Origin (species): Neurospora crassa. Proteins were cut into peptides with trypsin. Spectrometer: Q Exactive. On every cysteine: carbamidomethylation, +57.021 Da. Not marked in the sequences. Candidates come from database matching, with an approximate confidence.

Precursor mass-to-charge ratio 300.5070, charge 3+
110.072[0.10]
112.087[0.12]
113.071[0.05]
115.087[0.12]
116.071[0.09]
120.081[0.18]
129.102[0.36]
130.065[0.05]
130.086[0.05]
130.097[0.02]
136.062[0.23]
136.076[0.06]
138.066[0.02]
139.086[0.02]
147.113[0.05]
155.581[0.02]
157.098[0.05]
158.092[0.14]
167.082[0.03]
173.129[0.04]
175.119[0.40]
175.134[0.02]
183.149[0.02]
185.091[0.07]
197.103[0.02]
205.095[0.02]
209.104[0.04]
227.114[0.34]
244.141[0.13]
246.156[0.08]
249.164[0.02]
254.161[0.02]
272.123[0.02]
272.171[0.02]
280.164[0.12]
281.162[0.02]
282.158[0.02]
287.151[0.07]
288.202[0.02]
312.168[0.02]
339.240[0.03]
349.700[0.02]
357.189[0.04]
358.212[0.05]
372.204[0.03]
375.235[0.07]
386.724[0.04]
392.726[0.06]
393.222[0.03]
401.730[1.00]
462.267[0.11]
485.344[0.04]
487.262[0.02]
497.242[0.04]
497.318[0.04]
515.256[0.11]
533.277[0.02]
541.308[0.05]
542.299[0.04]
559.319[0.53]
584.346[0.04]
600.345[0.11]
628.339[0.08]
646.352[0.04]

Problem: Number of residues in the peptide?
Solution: Length: 8 residues.

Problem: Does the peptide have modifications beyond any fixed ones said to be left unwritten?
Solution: None to report.

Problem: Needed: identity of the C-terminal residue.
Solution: Arginine (R)

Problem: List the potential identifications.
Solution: PSRPSSLR
Reliability: 99%

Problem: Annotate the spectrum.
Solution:
112.087  imm(R-NH3)
157.098  a2
158.092  y1-NH3
167.082  b2-H2O
175.119  y1
185.091  b2
244.141  internal SR
254.161  internal RP
272.123  internal PSS
280.164  y5²⁺
288.202  y2
349.700  y6-NH3²⁺
358.212  y6²⁺
375.235  y3
392.726  y7-H2O²⁺
401.730  y7²⁺
462.267  y4
541.308  y5-H2O
559.319  y5

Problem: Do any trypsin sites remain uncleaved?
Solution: Count: 0.

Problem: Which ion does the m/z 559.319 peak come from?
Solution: Assignment for m/z 559.319: y5, i.e. the last 5 residues (PSSLR), charge 1+.

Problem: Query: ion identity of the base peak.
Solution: At m/z 401.730: y7²⁺, corresponding to the last 7 residues (SRPSSLR), charge 2+.